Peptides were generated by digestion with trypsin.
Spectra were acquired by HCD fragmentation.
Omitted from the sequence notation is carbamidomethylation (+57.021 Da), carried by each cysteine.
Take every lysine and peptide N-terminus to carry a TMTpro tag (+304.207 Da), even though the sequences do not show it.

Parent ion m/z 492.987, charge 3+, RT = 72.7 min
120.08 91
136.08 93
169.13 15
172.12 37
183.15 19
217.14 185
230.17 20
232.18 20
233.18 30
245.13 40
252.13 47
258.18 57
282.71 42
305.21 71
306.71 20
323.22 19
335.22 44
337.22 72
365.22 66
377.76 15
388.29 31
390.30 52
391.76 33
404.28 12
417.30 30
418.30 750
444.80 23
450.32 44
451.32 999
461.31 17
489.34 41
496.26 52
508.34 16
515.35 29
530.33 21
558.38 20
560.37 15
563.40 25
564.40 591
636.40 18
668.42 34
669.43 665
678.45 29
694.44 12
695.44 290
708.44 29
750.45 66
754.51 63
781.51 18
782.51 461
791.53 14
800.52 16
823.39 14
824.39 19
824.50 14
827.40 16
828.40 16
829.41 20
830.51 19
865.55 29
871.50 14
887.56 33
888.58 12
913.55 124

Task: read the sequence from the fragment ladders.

The precursor m/z of 492.987 at charge 3+ translates to a neutral mass of 1475.939 Da.

y ions, from the C-terminus, starting at water plus a proton (19.018):
y1 451.32: +432.30 = K(+304.21)
y2 564.40: +113.08 = L/I
y3 695.44: +131.04 = M
y5 865.55: +170.11 = tentatively A + V, or G + L/I, order unknown
Mass difference, last y ion to MH+: 611.40 = a gap (residues unknown)

The b ions, taken from the N-terminus, build up from a proton (1.007):
b1 418.30: +417.29 = L/I with the terminal +304.21
b2 515.35: +97.05 = P
b4 669.43: +154.08 = tentatively G + P, order unknown
b5 782.51: +113.08 = L/I
b6 913.55: +131.04 = M
Step from the last b ion to MH+ less water: 545.39 = tentatively K(+304.21) + L/I, order unknown

b 515.35 plus y 865.55 differs from the neutral mass plus two protons by 97.05 = P
b 669.43 plus y 865.55 differs from the neutral mass plus two protons by 57.03 = G

The spectrum matches LPPGIMIK, whose calculated mass is 1475.939 Da. The masses do not tell L from I, so that choice is not read from the ladders.

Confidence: 0.99
Matched peaks:
* 451.32 = y1
* 564.40 = y2
* 282.71 = y2^2+
* 695.44 = y3
* 865.55 = y5
* 530.33 = y7^2+
* 418.30 = b1
* 515.35 = b2
* 669.43 = b4
* 782.51 = b5
* 913.55 = b6
* 390.30 = a1
* 754.51 = a5
* 217.14 = internal-IM-28
* 245.13 = internal-IM
* 252.13 = internal-PPG
* 365.22 = internal-PPGI
* 496.26 = internal-PPGIM
* 305.21 = intact tag